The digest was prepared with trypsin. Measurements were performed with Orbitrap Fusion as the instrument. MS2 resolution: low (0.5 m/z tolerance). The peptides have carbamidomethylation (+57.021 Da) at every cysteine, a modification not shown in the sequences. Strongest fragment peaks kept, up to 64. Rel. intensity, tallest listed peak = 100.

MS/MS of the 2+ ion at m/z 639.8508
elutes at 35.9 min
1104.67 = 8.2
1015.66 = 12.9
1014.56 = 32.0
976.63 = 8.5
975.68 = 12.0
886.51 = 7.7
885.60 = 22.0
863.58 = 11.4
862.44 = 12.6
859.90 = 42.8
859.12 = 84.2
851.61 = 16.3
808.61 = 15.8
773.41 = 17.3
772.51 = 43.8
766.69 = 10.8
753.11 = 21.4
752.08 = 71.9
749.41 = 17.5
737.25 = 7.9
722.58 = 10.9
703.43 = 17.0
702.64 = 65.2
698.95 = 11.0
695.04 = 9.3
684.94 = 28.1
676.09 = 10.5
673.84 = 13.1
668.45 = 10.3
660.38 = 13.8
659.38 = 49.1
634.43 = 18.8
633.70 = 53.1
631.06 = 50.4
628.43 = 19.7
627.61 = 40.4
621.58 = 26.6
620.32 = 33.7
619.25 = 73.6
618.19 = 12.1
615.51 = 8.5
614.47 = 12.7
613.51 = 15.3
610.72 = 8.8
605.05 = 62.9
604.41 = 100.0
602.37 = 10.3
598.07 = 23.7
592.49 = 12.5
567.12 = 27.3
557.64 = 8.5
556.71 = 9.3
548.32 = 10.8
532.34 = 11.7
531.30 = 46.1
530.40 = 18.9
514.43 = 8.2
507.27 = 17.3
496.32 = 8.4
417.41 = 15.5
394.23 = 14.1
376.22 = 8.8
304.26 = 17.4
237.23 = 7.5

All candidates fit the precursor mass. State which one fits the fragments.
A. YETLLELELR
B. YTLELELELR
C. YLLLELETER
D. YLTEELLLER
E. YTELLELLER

Candidate E.

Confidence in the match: 0.99
Marked peaks:
y2+	304.26
y3+	417.41
y4+	530.40
y5+	659.38
y6+	772.51
y7+	885.60
y8+	1014.56
b3+	394.23
b4+	507.27
b6+	749.41
b7+	862.44
b8+	975.68
b9+	1104.67
b3-H2O+	376.22
b5-H2O+	602.37
a2+	237.23
prec-H2O++	631.06
y5+ iso1	660.38
y6+ iso1	773.41
y7+ iso1	886.51
b8+ iso1	976.63
y8+ iso1	1015.66